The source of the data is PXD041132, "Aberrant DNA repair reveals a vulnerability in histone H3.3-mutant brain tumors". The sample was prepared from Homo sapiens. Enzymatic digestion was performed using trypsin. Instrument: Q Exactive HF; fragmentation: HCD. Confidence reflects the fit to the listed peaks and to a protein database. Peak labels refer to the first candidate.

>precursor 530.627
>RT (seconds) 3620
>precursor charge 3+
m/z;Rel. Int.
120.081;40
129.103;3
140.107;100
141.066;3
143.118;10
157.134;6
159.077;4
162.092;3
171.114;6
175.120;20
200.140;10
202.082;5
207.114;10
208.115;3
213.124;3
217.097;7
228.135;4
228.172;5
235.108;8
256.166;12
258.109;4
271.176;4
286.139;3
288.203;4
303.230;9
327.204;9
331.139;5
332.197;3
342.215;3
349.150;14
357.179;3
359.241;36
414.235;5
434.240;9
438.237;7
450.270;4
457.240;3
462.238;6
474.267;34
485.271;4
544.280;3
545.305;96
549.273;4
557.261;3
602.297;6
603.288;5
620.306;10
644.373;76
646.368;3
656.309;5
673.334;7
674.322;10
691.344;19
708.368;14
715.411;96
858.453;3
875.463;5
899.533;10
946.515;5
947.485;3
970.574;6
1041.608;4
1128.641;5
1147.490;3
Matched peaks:
- y1, 175.120
- y2, 288.203
- y3, 359.241
- y4, 474.267
- y5, 545.305
- y6, 644.373
- y7, 715.411
- y8, 899.533
- y8^2+, 450.270
- y9, 970.574
- y10, 1041.608
- y11, 1128.641
- b2, 235.108
- b3, 349.150
- b4, 462.238
- b5, 549.273
- b6, 620.306
- b7, 691.344
- b8, 875.463
- b8^2+, 438.237
- y2-NH3, 271.176
- y3-NH3, 342.215
- y4-NH3, 457.240
- b2-H2O, 217.097
- b3-H2O, 331.139
- b6-H2O, 602.297
- b7-H2O, 673.334
- b7-NH3, 674.322
- a2, 207.114
- a4, 434.240
- internal SA-H2O, 141.066
- internal AV-CO, 143.118
- internal SA, 159.077
- internal AV, 171.114
- internal NI-CO, 200.140
- internal SN, 202.082
- internal NI, 228.135
- internal AK[Propionyl]-CO, 228.172
- internal AK[Propionyl], 256.166
- internal ADA, 258.109
- internal VAD, 286.139
- internal AAK[Propionyl], 327.204
- internal AVAD, 357.179
- internal SAAK[Propionyl], 414.235
- Imm-F, 120.081
Best match: FSNISAAK[Propionyl]AVADAIR
Chance of being right: 0.90
Molecular formula: C70H116N20O22
Theoretical neutral mass: 1588.8573 Da
Matched intensity: 78%
Bond coverage: 13 of 14
Species: Homo sapiens